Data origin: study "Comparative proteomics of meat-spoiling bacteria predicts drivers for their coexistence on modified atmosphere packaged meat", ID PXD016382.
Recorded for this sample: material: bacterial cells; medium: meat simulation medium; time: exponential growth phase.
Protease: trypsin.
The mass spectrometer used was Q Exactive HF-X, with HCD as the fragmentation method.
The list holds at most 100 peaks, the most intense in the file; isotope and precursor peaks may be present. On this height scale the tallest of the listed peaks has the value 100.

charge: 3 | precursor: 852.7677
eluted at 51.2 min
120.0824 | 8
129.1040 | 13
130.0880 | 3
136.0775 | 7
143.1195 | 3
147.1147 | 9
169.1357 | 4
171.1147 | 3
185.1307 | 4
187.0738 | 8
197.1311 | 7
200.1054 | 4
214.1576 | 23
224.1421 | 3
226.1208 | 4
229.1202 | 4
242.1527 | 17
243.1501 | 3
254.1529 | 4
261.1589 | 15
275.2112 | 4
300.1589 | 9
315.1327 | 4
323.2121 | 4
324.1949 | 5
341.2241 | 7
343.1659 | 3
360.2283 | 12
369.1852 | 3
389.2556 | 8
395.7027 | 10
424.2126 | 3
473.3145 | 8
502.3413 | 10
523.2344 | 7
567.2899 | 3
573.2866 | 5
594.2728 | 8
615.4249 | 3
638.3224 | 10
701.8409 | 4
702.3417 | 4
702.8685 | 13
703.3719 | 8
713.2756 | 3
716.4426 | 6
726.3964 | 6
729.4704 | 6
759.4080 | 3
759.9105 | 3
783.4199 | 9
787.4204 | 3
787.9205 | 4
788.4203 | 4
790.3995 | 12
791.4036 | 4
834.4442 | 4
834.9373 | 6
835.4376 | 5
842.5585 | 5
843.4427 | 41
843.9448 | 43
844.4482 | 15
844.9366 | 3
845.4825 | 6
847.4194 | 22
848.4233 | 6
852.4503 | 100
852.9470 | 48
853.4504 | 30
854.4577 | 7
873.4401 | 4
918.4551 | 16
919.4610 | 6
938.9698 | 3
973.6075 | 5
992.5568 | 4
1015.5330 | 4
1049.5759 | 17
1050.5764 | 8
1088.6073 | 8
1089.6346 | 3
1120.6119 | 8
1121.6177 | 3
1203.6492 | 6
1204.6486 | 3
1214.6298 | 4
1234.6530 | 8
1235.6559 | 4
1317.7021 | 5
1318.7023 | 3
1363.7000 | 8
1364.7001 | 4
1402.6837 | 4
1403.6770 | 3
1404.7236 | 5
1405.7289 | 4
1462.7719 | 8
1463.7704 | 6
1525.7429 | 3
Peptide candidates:
1. IADYVFKP[Oxidation]NAEGFGIAGPVAGM[Oxidation]SGR: 25%
2. something else: 75%
Neutral mass: 2555.281 Da
Marked peaks:
* 523.23 = y5
* 594.27 = y6
* 790.40 = y8
* 395.70 = y8^2
* 847.42 = y9
* 424.21 = y9^2
* 918.46 = y10
* 185.13 = b2
* 300.16 = b3
* 1525.74 = b14
* 726.40 = y8-64
* 783.42 = y9-64
* 854.46 = y10-64
* 638.32 = y14-17^2
* 702.34 = y15-18^2
* 226.12 = internal AGP
* 242.15 = internal GIA
* 254.15 = internal GPV
* 315.13 = internal NAE
* 120.08 = imm. F
* 136.08 = imm. Y
* 791.40 = y8+i
* 848.42 = y9+i
* 919.46 = y10+i